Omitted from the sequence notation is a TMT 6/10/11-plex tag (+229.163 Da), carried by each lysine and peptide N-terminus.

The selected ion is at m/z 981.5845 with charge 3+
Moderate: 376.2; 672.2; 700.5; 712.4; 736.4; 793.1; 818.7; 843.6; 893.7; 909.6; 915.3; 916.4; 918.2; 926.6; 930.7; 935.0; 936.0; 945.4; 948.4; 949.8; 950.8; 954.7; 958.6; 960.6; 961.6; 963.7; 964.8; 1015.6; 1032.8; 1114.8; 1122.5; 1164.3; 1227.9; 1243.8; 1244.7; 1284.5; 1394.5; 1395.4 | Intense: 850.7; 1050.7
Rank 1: EILDTALKEIDEVGDLLQLK (confidence 99%)
PTMs: only the fixed ones; Chemical formula: C124[13C]12H231N26[15N]3O41; Bonds covered: 10 of 19; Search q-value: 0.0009; Organism: Homo sapiens; Precursor neutral mass: 2941.732 Da
Peak assignments: 376.2 y1 | 843.6 y5 | 958.6 y6 | 1015.6 y7 | 1114.8 y8 | 1243.8 y9 | 1122.5 y16(2+) | 700.5 b4 | 672.2 b8(2+) | 793.1 b10(2+) | 850.7 b11(2+) | 915.3 b12(2+) | 964.8 b13(2+) | 1050.7 b15(2+) | 1227.9 b18(2+) | 736.4 y11(2+) or b9(2+) | 1244.7 y9 13C

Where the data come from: The sample analysed here came from Homo sapiens. For digestion, trypsin was used. The measurements used Orbitrap Fusion Lumos as the mass spectrometer and CID for fragmentation. MS2 resolution: low (0.5 m/z tolerance).